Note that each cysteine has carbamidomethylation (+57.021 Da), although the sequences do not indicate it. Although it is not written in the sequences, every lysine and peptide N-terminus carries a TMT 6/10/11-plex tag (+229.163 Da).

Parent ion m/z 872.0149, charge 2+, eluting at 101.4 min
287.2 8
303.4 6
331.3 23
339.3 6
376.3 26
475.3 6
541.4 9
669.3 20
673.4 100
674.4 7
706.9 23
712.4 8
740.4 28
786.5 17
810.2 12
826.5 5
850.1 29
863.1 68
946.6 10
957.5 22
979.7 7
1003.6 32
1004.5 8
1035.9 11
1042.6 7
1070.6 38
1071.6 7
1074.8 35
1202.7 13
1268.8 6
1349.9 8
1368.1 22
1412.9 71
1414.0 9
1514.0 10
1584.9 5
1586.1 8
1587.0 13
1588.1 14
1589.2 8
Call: TPLQAGCLPTVK
Conf.: 99%
Mods: only the fixed ones
Elemental formula: C72[13C]8H137N17[15N]2O21S
Calculated mass: 1742.0166 Da
Error: -0.8 ppm
Matched intensity: 79%
Order not shown by the fragments: P2-L3, P9-T10
Fragment annotation: 303.4 (a1), 331.3 (b1), 376.3 (y1), 475.3 (y2), 541.4 (b3), 669.3 (b4), 673.4 (y4), 674.4 (y4 isotope), 706.9 (y11++), 712.4 (a5), 740.4 (b5), 786.5 (y5), 863.1 (precursor-H2O++), 946.6 (y6), 957.5 (b7), 1003.6 (y7), 1004.5 (y7 isotope), 1042.6 (a8), 1070.6 (b8), 1071.6 (b8 isotope), 1074.8 (y8), 1202.7 (y9), 1268.8 (b10), 1349.9 (b11-H2O), 1412.9 (y11), 1414.0 (y11 isotope)

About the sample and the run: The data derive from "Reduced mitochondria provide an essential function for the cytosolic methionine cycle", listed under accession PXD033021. organism=Paratrimastix pyriformis. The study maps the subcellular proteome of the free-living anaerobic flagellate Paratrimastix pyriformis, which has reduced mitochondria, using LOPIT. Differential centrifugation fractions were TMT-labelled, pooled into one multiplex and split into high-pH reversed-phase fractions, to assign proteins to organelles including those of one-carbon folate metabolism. The proteins had been digested by trypsin. Which instrument and fragmentation? Orbitrap Fusion and CID. Fragments were measured at unit resolution, so match them within 0.5 m/z.